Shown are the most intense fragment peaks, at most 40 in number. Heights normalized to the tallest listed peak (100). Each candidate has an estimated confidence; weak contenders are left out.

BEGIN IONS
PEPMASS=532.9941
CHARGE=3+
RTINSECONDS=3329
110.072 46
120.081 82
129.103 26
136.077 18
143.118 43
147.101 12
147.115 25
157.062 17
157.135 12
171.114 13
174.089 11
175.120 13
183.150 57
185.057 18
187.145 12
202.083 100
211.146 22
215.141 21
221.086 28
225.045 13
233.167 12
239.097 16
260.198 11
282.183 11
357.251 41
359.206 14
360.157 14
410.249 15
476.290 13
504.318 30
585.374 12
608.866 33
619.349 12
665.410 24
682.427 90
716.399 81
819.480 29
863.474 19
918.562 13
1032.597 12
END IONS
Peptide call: AVPLALNVHPSLLPR
Confidence in the match: near certain
Modified residues: none; Calculated monoisotopic mass: 1595.9511 Da; Precursor error: +5.8 ppm; Matched intensity: 34%; Protein's organism: Saccharomyces cerevisiae
Peaks accounted for: imm(H) 110.07; a2 143.12; b2 171.11; y1 175.12; int(PLA) 282.18; y7^2 410.25; y13^3 476.29; y5 585.37; y11^2 608.87; y12^2 665.41; y6 682.43; y7 819.48; y8 918.56; y9 1032.60
Looks chimeric with: SNFPDFPLK [z=2] - y1 147.12; b2 202.08; y2 260.20; y3 357.25; y4 504.32; y5 619.35; y6 716.40; y7 863.47

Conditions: Biological source: Saccharomyces cerevisiae. Percoll-gradient purified mitochondria from YPGlyA-grown cells, guanidine lysis, acetone precipitation, tryptic digestion; Evosep One with Orbitrap Exploris 480, DDA positive mode; searches include phosphoadenosine (HKSTY) and phosphorylation variable modifications. Proteins were digested with trypsin. Fragmentation by HCD.